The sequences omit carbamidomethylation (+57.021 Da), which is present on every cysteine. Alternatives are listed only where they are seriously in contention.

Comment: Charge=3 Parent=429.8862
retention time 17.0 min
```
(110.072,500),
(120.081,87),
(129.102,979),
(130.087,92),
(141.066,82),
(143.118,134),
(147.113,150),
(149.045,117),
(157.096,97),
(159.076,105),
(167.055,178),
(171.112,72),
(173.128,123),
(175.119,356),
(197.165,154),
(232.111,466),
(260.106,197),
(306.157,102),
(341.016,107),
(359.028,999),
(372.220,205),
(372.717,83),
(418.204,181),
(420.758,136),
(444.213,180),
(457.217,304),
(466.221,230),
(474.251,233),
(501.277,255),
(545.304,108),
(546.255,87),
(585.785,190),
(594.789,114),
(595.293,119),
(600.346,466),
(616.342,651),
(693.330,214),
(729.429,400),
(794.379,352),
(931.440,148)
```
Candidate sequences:
  VGTVHTFQGGER: 99%
Elemental formula: C55H86N18O18
Precursor mass error: +0.0 ppm
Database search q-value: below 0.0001
Precursor neutral mass: 1286.637 Da
Fragment matches: 175.119 is y(1) +R, 418.204 is y(4) +GGE, 546.255 is y(5) +Q, 693.330 is y(6) +F, 794.379 is y(7) +T, 931.440 is y(8) +H, 466.221 is y(8)^2, 594.789 is y(11)^2 +GTV, 157.096 is b(2) +VG, 457.217 is y(8)-18^2, 585.785 is y(11)-18^2, 129.102 is a(2), 110.072 is immonium H, 120.081 is immonium F, 595.293 is y(11)^2 13C

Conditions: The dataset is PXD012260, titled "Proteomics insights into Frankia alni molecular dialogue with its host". This one is from Frankia alni ACN14a. Recorded for this sample: strain: ACN14a. Protease for the digest: trypsin. Acquisition was done on Q Exactive.